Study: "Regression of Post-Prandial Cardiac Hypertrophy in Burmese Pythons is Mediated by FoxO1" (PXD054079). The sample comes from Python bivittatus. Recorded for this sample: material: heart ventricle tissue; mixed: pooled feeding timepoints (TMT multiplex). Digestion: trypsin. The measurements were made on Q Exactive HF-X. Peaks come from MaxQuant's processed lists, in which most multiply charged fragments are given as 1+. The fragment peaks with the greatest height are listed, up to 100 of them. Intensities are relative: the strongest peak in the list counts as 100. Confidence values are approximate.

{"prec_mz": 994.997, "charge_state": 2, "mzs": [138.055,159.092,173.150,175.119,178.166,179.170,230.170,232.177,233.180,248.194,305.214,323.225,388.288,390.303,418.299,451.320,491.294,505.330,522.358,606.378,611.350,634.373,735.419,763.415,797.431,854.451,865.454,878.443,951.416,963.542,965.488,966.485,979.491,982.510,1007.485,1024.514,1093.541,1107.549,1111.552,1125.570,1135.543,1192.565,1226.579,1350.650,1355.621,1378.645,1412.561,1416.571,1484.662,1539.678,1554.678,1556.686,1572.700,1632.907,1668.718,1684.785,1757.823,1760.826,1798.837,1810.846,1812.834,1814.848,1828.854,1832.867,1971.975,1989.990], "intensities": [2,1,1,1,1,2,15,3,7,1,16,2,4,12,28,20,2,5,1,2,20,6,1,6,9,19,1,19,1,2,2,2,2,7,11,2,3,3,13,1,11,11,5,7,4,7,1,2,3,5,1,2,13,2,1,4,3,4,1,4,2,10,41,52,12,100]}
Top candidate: (+304.21)-ISEEDEQGWC(+57.02)K(+304.21), probability 99%
PTMs: a TMTpro tag on the N-terminus, carbamidomethylation on C10 and a TMTpro tag on K11; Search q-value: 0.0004; Species: Python bivittatus; Order taken from the database: none
Peak identities: 159.092 immonium W | 305.214 intact tag | 390.303 a1+ | 418.299 b1+ | 451.320 y1+ | 505.330 b2+ | 606.378 a3+ | 611.350 y2+ | 634.373 b3+ | 735.419 a4+ | 763.415 b4+ | 797.431 y3+ | 854.451 y4+ | 878.443 b5+ | 965.488 y5-NH3+ | 966.485 y5-NH3+ iso1 | 979.491 a6+ | 982.510 y5+ | 1007.485 b6+ | 1093.541 y6-H2O+ | 1107.549 a7+ | 1111.552 y6+ | 1135.543 b7+ | 1192.565 b8+ | 1226.579 y7+ | 1350.650 a9+ | 1355.621 y8+ | 1378.645 b9+ | 1484.662 y9+ | 1554.678 y10-NH3+